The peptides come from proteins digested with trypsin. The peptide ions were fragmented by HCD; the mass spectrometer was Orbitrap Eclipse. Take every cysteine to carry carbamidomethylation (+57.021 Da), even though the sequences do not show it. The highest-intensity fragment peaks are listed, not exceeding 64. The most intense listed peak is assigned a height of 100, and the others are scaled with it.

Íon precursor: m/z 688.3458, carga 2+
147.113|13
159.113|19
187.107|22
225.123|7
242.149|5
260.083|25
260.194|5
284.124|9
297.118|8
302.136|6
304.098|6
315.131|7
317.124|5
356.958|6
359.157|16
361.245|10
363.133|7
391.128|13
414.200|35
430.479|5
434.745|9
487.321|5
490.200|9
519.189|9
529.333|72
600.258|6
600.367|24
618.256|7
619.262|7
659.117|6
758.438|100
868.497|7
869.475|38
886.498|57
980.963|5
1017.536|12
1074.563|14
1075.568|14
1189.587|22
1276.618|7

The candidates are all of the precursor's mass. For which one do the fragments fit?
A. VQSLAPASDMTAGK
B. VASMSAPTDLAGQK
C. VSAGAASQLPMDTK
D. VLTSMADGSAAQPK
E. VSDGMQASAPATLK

E
Matched b and y ions by option: 2 for A, 2 for B, 4 for C, 2 for D and 16 for E.

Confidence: almost certain, 99%
Annotated peaks: 147.113 [y1], 159.113 [a2], 187.107 [b2], 260.194 [y2], 284.124 [b3-H2O], 302.136 [b3], 304.098 [internal-DGM], 359.157 [b4], 361.245 [y3], 391.128 [internal-SDGM], 434.745 [y9-H2O++], 490.200 [b5], 529.333 [y5], 600.367 [y6], 618.256 [b6], 758.438 [y8], 868.497 [y9-H2O], 869.475 [y9-NH3], 886.498 [y9], 1017.536 [y10], 1074.563 [y11], 1075.568 [y11 isotope], 1189.587 [y12], 1276.618 [y13]